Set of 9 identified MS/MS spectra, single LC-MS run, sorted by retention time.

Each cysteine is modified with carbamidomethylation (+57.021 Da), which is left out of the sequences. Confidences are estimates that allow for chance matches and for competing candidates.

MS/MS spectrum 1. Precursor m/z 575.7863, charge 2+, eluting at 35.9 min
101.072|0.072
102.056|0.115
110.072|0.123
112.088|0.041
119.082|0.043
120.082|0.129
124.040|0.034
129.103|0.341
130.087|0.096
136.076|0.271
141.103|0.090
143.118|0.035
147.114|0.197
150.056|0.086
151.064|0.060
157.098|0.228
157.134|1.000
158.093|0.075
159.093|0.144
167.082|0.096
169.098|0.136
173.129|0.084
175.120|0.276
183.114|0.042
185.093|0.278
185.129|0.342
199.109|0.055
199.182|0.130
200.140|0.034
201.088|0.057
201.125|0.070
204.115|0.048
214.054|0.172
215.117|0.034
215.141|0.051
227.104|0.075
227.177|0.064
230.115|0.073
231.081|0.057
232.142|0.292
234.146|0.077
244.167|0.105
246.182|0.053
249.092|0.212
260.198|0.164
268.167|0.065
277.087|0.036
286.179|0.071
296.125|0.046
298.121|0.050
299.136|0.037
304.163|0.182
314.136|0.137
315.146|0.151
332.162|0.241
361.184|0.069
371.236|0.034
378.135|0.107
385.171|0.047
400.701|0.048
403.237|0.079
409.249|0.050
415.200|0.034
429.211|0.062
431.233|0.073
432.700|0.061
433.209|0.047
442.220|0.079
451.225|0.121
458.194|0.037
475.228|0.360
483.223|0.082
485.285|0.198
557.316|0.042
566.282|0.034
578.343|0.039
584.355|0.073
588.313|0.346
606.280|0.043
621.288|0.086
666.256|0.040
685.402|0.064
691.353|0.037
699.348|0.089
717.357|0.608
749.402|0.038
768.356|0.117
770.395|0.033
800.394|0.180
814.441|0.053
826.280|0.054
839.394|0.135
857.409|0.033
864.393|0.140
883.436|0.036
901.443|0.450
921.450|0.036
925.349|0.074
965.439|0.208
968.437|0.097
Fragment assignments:
- 175.120: y1 +R
- 232.142: y2 +G
- 361.184: y3 +E
- 475.228: y4 +N
- 588.313: y5 +I
- 717.357: y6 +E
- 864.393: y7 +M[Oxidation]
- 432.700: y7^2
- 965.439: y8 +T
- 483.223: y8^2
- 185.129: b2 +AI
- 286.179: b3 +T
- 158.093: y1-NH3
- 215.117: y2-NH3
- 699.348: y6-H2O
- 800.394: y7-CH4SO
- 400.701: y7-CH4SO^2
- 901.443: y8-CH4SO
- 451.225: y8-CH4SO^2
- 268.167: b3-H2O
- 415.200: b4-H2O
- 157.134: a2
- 566.282: prec-H2O^2
- 378.135: internal TM[Oxidation]E
- 102.056: immonium E
- 112.088: immonium R-NH3
Likeliest peptide: AITM[Oxidation]EINEGR via the M+1 peak
Match probability: 0.99
Molecular formula: C46H80N14O18S
Calculated monoisotopic mass: 1148.5496 Da
Cleavages seen: 8 of 9
Observed mass: 1149.558 Da (M+1 peak)
Residues whose order the peaks leave open: A1-I2

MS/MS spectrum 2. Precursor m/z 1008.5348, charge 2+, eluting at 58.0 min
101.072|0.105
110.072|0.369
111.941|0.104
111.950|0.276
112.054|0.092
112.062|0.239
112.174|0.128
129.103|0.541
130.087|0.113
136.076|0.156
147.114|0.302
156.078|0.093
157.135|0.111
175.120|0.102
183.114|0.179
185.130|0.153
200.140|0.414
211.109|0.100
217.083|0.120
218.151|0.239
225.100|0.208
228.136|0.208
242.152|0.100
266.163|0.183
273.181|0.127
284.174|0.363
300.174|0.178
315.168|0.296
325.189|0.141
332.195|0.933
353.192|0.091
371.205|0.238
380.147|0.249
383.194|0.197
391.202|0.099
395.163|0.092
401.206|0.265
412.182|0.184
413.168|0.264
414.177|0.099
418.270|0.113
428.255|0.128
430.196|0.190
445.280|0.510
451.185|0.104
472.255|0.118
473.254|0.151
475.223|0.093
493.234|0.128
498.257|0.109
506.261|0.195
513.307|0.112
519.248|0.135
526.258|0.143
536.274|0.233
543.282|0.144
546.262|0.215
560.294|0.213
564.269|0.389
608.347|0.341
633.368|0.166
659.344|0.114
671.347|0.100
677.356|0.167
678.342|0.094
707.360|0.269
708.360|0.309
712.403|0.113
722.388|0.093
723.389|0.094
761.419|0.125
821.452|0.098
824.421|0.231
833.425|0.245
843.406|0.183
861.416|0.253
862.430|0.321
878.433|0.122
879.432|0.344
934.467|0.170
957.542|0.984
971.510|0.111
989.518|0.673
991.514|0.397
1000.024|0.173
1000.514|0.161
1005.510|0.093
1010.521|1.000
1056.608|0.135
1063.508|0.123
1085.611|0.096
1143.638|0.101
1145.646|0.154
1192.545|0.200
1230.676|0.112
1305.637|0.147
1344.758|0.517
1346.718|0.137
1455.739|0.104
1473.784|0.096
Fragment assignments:
- 147.114: y1 +K
- 218.151: y2 +A
- 418.270: y4 +SI
- 761.419: y7 +QSQ
- 957.542: y9 +PV
- 1056.608: y10 +V
- 1143.638: y11 +S
- 1230.676: y12 +S
- 228.136: b2 +QV
- 315.168: b3 +S
- 430.196: b4 +D
- 543.282: b5 +I
- 129.103: y1-H2O
- 130.087: y1-NH3
- 211.109: b2-NH3
- 412.182: b4-H2O
- 413.168: b4-NH3
- 526.258: b5-NH3
- 101.072: a1
- 200.140: a2
- 325.189: internal PVQ
Likeliest peptide: QVSDIQNSSVPVQSQSIAK via the M+1 peak
Match probability: 0.90
Runners-up: QVSDIQN[Deamidated]SSVPVQSQSIAK (0.10)
Molecular formula: C84H143N25O32
Calculated monoisotopic mass: 2014.0331 Da
Cleavages seen: 12 of 18
Taxon: Candida albicans
Observed mass: 2015.055 Da (M+1 peak)
Residues whose order the peaks leave open: Q1-V2, Q6-N7, P11-V12, Q13-Q15, S16-I17

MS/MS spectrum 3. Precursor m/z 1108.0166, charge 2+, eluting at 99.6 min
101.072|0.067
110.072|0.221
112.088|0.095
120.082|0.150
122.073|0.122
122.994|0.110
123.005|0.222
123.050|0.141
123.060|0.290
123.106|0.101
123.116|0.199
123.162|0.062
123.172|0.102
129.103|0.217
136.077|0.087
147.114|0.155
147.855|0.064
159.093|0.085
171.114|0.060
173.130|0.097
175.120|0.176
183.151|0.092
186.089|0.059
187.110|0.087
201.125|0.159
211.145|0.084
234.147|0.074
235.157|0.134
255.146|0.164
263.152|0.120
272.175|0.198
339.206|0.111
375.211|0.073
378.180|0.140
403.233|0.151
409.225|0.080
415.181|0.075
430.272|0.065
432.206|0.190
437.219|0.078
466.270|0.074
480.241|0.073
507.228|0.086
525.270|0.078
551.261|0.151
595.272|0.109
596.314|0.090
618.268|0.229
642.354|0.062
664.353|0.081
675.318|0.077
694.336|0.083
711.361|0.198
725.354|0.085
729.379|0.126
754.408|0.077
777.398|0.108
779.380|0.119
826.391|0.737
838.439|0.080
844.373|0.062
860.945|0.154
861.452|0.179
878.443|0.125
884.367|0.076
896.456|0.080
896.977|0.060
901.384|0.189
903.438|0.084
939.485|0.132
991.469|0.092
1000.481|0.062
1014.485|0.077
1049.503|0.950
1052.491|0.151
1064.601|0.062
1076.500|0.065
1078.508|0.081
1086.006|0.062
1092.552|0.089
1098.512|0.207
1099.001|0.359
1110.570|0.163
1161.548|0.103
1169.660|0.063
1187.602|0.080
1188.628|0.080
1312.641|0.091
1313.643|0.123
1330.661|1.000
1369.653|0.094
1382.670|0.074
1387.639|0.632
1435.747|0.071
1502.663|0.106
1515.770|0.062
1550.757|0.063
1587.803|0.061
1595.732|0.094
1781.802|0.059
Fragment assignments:
- 175.120: y1 +R
- 272.175: y2 +P
- 432.206: y3 +C
- 618.268: y5 +GE
- 844.373: y7 +PE
- 901.384: y8 +G
- 1014.485: y9 +I
- 1161.548: y10 +F
- 1387.639: y12 +PE
- 1502.663: y13 +D
- 1049.503: y18^2
- 711.361: b6
- 826.391: b7 +D
- 1052.491: b9 +PE
- 1312.641: b11 +FI
- 1369.653: b12 +G
- 1595.732: b14 +PE
- 1781.802: b16 +GE
- 255.146: y2-NH3
- 415.181: y3-NH3
- 884.367: y8-NH3
- 991.469: y17-NH3^2
- 694.336: b6-NH3
- 725.354: b13-NH3^2
- 187.110: a2
- 1098.512: prec-NH3^2
- 112.088: immonium R-NH3
- 120.082: immonium F
- 159.093: immonium W
- 1313.643: b11+i
Likeliest peptide: DVGPWRDPEFIGPEGECPR via the M+2 peak
Match probability: 0.99
Molecular formula: C97H141N27O31S
Calculated monoisotopic mass: 2212.0008 Da
Cleavages seen: 11 of 18
Taxon: Candida albicans
Observed mass: 2214.019 Da (M+2 peak)
Residues whose order the peaks leave open: V2-R6, P8-E9, P13-E14, G15-E16

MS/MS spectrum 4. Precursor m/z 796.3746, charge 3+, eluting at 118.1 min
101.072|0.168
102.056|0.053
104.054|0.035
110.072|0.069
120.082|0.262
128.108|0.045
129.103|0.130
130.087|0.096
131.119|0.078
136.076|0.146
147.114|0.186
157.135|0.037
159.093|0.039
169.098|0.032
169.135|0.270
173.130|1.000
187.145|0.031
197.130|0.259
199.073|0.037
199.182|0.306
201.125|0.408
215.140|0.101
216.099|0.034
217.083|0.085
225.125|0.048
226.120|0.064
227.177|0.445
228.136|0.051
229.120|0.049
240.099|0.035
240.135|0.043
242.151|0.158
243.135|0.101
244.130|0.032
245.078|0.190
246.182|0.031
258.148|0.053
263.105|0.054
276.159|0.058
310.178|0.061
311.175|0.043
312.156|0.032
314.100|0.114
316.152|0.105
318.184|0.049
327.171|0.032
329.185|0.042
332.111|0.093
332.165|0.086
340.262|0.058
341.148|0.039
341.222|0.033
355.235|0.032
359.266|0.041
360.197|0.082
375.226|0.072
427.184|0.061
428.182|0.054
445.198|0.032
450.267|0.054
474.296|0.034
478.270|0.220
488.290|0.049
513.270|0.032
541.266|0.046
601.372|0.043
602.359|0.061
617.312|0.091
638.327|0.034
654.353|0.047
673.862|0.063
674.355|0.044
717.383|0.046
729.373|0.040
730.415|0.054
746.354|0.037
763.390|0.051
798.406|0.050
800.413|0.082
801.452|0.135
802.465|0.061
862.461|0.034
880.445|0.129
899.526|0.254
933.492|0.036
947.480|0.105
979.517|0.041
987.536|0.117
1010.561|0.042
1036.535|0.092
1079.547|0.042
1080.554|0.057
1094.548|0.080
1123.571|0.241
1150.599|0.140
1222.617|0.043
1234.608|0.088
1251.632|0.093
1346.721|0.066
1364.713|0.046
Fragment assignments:
- 147.114: y1 +K
- 310.178: y2 +Y
- 478.270: y4 +PA
- 729.373: y6 +NH
- 800.413: y7 +A
- 947.480: y8 +F
- 1094.548: y9 +F
- 1222.617: y10 +Q
- 201.125: b2 +SL
- 316.152: b3 +D
- 445.198: b4 +E
- 129.103: y1-H2O
- 130.087: y1-NH3
- 427.184: b4-H2O
- 173.130: a2
- 314.100: internal DES-H2O
- 332.111: internal DES
- 332.165: internal PAY
- 101.072: immonium Q
- 102.056: immonium E
- 110.072: immonium H
- 120.082: immonium F
- 136.076: immonium Y
Likeliest peptide: SLDESLFDEQQFFANHPAYK via the M+1 peak
Match probability: 0.98
Molecular formula: C109H152N26O35
Calculated monoisotopic mass: 2385.0913 Da
Cleavages seen: 11 of 19
Taxon: Candida albicans
Observed mass: 2386.102 Da (M+1 peak)
Residues whose order the peaks leave open: S1-L2, S5-Q10, N15-H16, P17-A18

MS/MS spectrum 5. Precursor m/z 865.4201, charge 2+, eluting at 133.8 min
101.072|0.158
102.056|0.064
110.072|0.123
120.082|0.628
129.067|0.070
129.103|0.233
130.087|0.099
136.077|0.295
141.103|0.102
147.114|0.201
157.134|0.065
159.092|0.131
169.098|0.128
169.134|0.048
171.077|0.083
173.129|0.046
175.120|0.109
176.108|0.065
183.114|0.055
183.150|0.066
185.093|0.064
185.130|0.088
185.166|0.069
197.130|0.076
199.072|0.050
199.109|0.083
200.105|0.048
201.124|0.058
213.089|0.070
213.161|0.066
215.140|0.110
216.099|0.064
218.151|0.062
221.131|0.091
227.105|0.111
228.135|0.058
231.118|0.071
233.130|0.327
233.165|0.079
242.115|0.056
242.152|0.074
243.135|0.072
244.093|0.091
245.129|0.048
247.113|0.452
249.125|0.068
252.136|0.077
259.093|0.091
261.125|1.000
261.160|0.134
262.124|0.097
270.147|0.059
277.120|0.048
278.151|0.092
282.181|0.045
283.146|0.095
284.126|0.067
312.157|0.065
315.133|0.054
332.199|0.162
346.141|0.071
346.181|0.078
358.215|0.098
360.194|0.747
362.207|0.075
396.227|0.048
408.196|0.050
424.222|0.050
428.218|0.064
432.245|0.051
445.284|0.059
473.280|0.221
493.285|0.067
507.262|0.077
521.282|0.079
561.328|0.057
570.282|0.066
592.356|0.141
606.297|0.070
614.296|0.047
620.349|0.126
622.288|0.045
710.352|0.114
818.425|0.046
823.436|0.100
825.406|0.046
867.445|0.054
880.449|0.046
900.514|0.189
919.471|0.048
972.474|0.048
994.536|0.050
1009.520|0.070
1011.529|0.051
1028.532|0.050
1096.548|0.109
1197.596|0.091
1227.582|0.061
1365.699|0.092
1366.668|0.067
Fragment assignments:
- 147.114: y1 +K
- 362.207: y3 +SQ
- 710.352: y6 +SNF
- 823.436: y7 +L
- 1009.520: y8 +W
- 1096.548: y9 +S
- 1197.596: y10 +T
- 1365.699: y12 +PA
- 249.125: b2 +FT
- 129.103: y1-H2O
- 130.087: y1-NH3
- 606.297: y5-NH3
- 231.118: b2-H2O
- 346.141: b3-H2O
- 221.131: a2
- 101.072: immonium Q
- 120.082: immonium F
- 159.092: immonium W
Likeliest peptide: FTDPATSWLSNFSQK via the M+1 peak
Match probability: 0.99
Molecular formula: C79H113N19O25
Calculated monoisotopic mass: 1727.8155 Da
Cleavages seen: 9 of 14
Taxon: Candida albicans
Observed mass: 1728.826 Da (M+1 peak)
Residues whose order the peaks leave open: F1-T2, P4-A5, S10-F12, S13-Q14

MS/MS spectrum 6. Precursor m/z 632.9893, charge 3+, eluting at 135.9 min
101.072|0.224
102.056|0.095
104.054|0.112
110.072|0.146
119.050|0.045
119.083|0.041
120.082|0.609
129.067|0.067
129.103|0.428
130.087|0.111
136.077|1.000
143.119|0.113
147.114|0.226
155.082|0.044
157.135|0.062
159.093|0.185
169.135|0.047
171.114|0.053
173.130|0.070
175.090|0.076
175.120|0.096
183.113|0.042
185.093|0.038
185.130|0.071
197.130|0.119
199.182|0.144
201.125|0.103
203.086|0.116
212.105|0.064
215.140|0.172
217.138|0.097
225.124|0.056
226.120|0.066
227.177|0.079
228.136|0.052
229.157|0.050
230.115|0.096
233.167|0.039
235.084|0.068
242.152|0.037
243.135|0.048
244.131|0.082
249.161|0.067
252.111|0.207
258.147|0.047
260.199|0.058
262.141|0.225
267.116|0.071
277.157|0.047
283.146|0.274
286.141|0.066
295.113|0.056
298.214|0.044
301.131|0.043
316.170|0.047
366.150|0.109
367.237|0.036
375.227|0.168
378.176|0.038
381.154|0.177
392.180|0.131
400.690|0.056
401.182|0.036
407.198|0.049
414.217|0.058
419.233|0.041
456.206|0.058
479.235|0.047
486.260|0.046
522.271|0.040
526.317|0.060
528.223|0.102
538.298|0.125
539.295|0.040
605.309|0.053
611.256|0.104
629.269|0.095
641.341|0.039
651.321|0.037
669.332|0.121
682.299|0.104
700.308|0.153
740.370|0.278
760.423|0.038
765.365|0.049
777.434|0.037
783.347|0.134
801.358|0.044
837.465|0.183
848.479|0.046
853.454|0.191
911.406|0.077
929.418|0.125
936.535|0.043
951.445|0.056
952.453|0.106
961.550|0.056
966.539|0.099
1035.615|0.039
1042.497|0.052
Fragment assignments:
- 147.114: y1 +K
- 262.141: y2 +D
- 375.227: y3 +L
- 669.332: y5 +MY
- 740.370: y6 +A
- 853.454: y7 +L
- 966.539: y8 +L
- 252.111: b2 +NH
- 381.154: b3 +E
- 528.223: b4 +F
- 629.269: b5 +T
- 700.308: b6 +A
- 801.358: b7 +T
- 401.182: b7^2
- 929.418: b8 +Q
- 1042.497: b9 +L
- 129.103: y1-H2O
- 130.087: y1-NH3
- 244.131: y2-H2O
- 651.321: y5-H2O
- 539.295: y9-NH3^2
- 235.084: b2-NH3
- 611.256: b5-H2O
- 682.299: b6-H2O
- 783.347: b7-H2O
- 392.180: b7-H2O^2
- 911.406: b8-H2O
- 456.206: b8-H2O^2
- 157.135: internal LA-CO
- 175.090: internal AM-CO
- 185.130: internal LA
- 199.182: internal LL-CO
- 203.086: internal AM
- 212.105: internal TQ-H2O
- 227.177: internal LL
- 230.115: internal TQ
- 242.152: internal QL
- 249.161: internal YL-CO
- 267.116: internal MY-CO
- 277.157: internal YL
- 295.113: internal MY
- 298.214: internal LLA
- 316.170: internal LAM
- 366.150: internal AMY
- 479.235: internal LAMY
- 101.072: immonium Q
- 102.056: immonium E
- 104.054: immonium M
- 110.072: immonium H
- 120.082: immonium F
- 136.077: immonium Y
Likeliest peptide: NHEFTATQLLAMYLDK via the M+2 peak
Match probability: 0.99
Molecular formula: C85H131N21O26S
Calculated monoisotopic mass: 1893.9295 Da
Cleavages seen: 13 of 15
Taxon: Candida albicans
Observed mass: 1895.946 Da (M+2 peak)
Residues whose order the peaks leave open: N1-H2, M12-Y13

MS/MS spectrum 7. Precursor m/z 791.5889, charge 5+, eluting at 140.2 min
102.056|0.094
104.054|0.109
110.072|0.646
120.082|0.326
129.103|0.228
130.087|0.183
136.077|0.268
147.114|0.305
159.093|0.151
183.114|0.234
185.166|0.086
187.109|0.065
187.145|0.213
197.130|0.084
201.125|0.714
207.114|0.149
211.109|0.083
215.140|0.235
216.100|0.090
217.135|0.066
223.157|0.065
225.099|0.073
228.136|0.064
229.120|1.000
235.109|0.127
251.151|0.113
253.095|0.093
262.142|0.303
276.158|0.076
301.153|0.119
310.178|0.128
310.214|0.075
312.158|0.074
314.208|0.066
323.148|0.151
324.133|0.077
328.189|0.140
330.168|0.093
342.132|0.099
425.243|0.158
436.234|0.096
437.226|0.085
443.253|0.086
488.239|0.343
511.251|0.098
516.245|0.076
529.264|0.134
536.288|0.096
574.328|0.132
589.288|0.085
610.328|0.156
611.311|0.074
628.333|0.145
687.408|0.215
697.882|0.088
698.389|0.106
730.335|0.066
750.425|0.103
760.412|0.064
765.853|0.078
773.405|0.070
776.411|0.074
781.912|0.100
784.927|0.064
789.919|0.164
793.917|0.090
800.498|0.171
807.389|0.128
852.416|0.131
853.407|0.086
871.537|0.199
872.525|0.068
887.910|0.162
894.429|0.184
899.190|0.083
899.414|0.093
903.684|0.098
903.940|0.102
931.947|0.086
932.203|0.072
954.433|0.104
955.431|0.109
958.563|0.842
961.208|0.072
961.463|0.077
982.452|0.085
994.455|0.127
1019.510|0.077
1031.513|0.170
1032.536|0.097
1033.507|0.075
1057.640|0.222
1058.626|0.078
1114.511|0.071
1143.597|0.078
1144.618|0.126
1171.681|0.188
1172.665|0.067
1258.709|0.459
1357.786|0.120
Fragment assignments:
- 147.114: y1 +K
- 262.142: y2 +D
- 488.239: y4 +PE
- 589.288: y5 +T
- 807.389: y7 +FA
- 894.429: y8 +S
- 516.245: y9^2 +H
- 730.335: y13^2
- 765.853: y14^2 +A
- 887.910: y16^2 +PF
- 954.433: y26^3
- 229.120: b2 +LD
- 443.253: b4 +IT
- 129.103: y1-H2O
- 130.087: y1-NH3
- 211.109: b2-H2O
- 425.243: b4-H2O
- 201.125: a2
- 314.208: a3
- 312.158: internal DIT-H2O
- 324.133: internal ADH
- 330.168: internal DIT
- 342.132: internal PED
- 102.056: immonium E
- 110.072: immonium H
- 120.082: immonium F
- 136.077: immonium Y
- 159.093: immonium W
Likeliest peptide: LDITIVADHLPGDIDHTYTSPFAGANWHSFATPEDK via the M+2 peak
Match probability: 0.90
Molecular formula: C179H259N45O57
Calculated monoisotopic mass: 3950.8751 Da
Cleavages seen: 13 of 35
Taxon: Candida albicans
Observed mass: 3952.908 Da (M+2 peak)
Residues whose order the peaks leave open: L1-D2, I3-T4, I5-L10, P11-S20, P21-F22, G24-W27, F30-A31, P33-E34

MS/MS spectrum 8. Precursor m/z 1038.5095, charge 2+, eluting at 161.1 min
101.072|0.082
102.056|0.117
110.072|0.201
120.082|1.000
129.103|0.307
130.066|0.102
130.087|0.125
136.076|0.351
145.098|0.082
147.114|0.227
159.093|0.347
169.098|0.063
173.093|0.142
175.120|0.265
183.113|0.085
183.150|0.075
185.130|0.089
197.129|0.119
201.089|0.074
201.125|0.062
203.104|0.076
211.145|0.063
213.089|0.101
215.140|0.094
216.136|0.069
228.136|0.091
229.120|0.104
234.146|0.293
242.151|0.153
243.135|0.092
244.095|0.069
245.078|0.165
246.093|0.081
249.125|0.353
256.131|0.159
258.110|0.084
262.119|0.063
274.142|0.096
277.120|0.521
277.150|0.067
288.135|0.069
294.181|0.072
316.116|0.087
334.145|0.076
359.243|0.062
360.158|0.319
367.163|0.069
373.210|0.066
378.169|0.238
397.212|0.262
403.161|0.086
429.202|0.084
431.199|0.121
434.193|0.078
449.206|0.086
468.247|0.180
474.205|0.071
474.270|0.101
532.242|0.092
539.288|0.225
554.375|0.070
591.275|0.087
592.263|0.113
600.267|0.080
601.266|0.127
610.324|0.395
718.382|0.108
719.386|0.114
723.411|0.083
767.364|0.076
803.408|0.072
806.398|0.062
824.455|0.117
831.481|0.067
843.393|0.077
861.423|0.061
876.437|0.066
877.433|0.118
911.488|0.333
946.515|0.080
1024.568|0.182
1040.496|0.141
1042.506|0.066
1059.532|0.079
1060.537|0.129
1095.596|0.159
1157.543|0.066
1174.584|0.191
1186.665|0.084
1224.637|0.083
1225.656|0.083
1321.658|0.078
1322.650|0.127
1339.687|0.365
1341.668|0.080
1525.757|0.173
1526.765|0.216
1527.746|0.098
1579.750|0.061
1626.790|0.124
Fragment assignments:
- 147.114: y1 +K
- 234.146: y2 +S
- 397.212: y3 +Y
- 468.247: y4 +A
- 539.288: y5 +A
- 610.324: y6 +A
- 723.411: y7 +I
- 824.455: y8 +T
- 911.488: y9 +S
- 1024.568: y10 +L
- 1095.596: y11 +A
- 1224.637: y12 +E
- 1339.687: y13 +D
- 1525.757: y14 +W
- 1626.790: y15 +T
- 277.120: b2 +FE
- 378.169: b3 +T
- 449.206: b4 +A
- 129.103: y1-H2O
- 130.087: y1-NH3
- 216.136: y2-H2O
- 1321.658: y13-H2O
- 1322.650: y13-NH3
- 360.158: b3-H2O
- 431.199: b4-H2O
- 532.242: b5-H2O
- 249.125: a2
- 145.098: internal TA-CO
- 173.093: internal TA
- 183.113: internal LS-H2O
- 185.130: internal AL
- 197.129: internal TI-H2O
- 201.089: internal EA
- 201.125: internal LS
- 215.140: internal TI
- 245.078: internal DE
- 256.131: internal TAT-H2O
- 274.142: internal TAT
- 288.135: internal TW
- 316.116: internal DEA
- 373.210: internal ALST
- 403.161: internal TWD
- 429.202: internal DEAL
- 102.056: immonium E
- 120.082: immonium F
- 136.076: immonium Y
- 159.093: immonium W
- 1526.765: y14+i
Likeliest peptide: FETATWDEALSTIAAAYSK via the M+1 peak
Match probability: 0.99
Molecular formula: C94H139N21O32
Calculated monoisotopic mass: 2073.9895 Da
Cleavages seen: 17 of 18
Taxon: Candida albicans
Observed mass: 2075.004 Da (M+1 peak)
Residues whose order the peaks leave open: F1-E2

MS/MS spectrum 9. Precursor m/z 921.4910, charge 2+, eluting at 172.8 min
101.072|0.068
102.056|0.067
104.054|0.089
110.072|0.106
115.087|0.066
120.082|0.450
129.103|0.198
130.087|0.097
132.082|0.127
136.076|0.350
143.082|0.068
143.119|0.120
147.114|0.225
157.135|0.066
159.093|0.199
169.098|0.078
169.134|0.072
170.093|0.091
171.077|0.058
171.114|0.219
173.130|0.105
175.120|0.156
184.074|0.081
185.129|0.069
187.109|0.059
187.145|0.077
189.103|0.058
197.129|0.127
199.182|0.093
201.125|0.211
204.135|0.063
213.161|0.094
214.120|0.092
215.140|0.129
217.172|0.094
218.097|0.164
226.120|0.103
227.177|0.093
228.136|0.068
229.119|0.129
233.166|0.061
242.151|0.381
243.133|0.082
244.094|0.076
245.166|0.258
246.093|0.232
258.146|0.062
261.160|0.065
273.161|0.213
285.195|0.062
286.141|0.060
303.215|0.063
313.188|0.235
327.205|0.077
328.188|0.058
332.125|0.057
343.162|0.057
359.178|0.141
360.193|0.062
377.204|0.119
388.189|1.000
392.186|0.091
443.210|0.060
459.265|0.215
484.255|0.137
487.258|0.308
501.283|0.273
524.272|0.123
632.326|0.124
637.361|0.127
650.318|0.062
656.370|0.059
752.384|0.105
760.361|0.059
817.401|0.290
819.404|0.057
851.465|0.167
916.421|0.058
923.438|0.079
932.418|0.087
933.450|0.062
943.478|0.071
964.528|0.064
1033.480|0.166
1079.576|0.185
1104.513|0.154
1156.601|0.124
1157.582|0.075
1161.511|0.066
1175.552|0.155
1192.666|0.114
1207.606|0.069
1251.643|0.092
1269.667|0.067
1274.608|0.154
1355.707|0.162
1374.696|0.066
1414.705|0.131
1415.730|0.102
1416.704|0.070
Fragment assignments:
- 147.114: y1 +K
- 656.370: y6
- 1251.643: y11
- 1414.705: y12 +Y
- 171.114: b2 +VA
- 242.151: b3 +A
- 313.188: b4 +A
- 129.103: y1-H2O
- 130.087: y1-NH3
- 201.125: y2-NH3
- 143.119: a2
- 285.195: a4
- 214.120: internal AAA
- 327.205: internal AAAI
- 110.072: immonium H
- 120.082: immonium F
- 136.076: immonium Y
Likeliest peptide: VAAAIYGDFYLHSTIAK via the M+2 peak
Match probability: 0.99
Molecular formula: C87H130N20O24
Calculated monoisotopic mass: 1838.9567 Da
Cleavages seen: 7 of 16
Taxon: Candida albicans
Observed mass: 1840.967 Da (M+2 peak)
Residues whose order the peaks leave open: V1-A2, G7-L11, H12-A16

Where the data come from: Species sampled: Candida albicans. enzyme=trypsin. Measured on LTQ Orbitrap Elite (HCD).